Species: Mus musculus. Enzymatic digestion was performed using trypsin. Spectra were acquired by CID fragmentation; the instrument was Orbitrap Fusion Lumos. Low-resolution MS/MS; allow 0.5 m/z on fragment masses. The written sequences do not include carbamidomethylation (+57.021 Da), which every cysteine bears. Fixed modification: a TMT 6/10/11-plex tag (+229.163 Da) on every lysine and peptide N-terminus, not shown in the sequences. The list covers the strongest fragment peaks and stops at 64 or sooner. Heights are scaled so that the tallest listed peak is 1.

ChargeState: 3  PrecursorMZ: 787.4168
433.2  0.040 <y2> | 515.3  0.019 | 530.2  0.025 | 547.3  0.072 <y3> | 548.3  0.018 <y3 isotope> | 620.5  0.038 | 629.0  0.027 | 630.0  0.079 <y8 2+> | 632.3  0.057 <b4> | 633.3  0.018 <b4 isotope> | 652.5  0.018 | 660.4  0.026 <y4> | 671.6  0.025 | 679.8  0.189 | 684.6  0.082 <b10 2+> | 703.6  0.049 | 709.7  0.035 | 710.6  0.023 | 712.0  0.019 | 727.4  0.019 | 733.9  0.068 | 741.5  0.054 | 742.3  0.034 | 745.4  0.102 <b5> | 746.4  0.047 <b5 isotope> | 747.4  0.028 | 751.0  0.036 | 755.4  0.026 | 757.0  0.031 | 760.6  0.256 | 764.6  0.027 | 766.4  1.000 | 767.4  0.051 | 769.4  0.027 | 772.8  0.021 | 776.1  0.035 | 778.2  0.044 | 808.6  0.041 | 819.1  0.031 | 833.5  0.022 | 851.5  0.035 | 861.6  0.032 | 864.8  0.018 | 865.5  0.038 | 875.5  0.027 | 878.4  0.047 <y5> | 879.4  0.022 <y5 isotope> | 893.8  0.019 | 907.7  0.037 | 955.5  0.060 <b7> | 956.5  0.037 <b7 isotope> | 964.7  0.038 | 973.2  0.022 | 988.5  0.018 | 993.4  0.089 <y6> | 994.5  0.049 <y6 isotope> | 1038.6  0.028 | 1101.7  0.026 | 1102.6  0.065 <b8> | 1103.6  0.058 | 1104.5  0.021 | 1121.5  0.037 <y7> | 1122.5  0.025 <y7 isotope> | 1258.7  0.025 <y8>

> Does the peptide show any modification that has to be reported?
Yes, specifically oxidation on M8 and dioxidation on W12.

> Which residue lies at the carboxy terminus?
Residue: lysine (K).

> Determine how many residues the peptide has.
Residues: 16.

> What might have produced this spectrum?
SVSELPIM[Oxidation]HQDW[Dioxidation]LNGK
Confidence in the match: 85%